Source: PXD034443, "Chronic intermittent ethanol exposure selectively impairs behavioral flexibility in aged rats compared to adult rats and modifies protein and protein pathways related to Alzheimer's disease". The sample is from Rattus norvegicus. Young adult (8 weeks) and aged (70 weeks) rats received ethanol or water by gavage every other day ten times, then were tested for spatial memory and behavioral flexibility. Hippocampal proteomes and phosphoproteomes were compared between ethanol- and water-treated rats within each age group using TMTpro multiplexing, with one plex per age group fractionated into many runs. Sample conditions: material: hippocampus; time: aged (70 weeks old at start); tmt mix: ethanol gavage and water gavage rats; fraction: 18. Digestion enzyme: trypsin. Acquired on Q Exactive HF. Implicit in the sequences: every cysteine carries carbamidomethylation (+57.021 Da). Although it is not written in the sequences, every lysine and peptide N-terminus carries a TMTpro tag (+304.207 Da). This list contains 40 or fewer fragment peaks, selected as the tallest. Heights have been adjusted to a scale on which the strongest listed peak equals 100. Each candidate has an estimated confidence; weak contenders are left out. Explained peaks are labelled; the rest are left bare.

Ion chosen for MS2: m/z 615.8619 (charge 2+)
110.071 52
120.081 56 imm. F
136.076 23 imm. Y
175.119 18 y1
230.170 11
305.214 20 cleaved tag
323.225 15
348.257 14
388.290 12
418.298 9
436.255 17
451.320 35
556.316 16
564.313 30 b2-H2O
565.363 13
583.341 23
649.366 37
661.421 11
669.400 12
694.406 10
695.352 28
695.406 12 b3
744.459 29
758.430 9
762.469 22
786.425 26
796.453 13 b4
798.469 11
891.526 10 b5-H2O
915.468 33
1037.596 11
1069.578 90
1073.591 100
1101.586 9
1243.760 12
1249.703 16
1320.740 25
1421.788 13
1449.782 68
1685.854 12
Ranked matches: {"NYLTIFR": "95%"}
PTMs: only the fixed ones
Formula: C52[13C]7H92N12[15N]2O14
Mass error: -0.0 ppm
Intensity explained: 18%
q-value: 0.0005
Protein match: Calpain-1 catalytic subunit (Capn1, P97571)
Position in protein: 618-624
Taxon: Rattus norvegicus
Stretches of unproven order: N1-L3, I5-F6